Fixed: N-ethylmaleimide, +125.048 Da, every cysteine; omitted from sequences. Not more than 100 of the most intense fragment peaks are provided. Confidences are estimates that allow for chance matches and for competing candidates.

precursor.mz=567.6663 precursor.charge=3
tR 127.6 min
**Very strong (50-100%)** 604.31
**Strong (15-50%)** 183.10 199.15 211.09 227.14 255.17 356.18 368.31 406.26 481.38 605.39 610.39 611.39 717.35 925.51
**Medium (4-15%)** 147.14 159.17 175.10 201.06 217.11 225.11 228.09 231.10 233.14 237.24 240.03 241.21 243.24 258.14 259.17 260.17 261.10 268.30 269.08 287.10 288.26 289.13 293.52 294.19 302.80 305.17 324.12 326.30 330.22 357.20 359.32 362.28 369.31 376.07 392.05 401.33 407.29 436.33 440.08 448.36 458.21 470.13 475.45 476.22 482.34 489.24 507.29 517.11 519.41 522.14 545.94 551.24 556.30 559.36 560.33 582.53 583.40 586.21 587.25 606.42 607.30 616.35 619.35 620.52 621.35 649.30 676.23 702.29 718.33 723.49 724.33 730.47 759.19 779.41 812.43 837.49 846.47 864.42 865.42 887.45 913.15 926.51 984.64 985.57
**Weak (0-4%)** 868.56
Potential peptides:
#1 [+42.0106]-LVLLELNFLPTTGTK | 0.90
Mods: acetylation on the N-terminus | Elemental formula: C80H133N17O23 | Calculated mass: 1699.9760 Da | Share of listed intensity explained: 49% | Bonds covered: 12 of 14 | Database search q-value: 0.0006 | Order taken from the database: L1-V2, G13-T14
What each peak is: 604.31 -> y6, 610.39 -> b5, 368.31 -> b3, 605.39 -> y6 M+1, 255.17 -> b2, 227.14 -> a2, 406.26 -> y4, 717.35 -> y7, 611.39 -> b5 M+1, 481.38 -> b4, 723.49 -> b6, 302.80 -> y6++, 984.64 -> b8, 846.47 -> y8-H2O, 837.49 -> b7, 718.33 -> y7 M+1, 507.29 -> y5, 864.42 -> y8, 369.31 -> b3 M+1, 489.24 -> y5-H2O, 147.14 -> y1, 359.32 -> y7++, 407.29 -> y4 M+1, 724.33 -> b6 M+1, 865.42 -> y8 M+1, 305.17 -> y3, 231.10 -> y2-NH3

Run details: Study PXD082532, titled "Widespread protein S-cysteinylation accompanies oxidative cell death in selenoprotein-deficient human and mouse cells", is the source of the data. Species in the dataset: Homo sapiens and Mus musculus. Experimental condition: extract: in-gel tryptic digest. The enzyme used for digestion was trypsin. Recorded with HCD fragmentation (instrument: Orbitrap Fusion Lumos). Fragment m/z values are accurate only to about 0.5.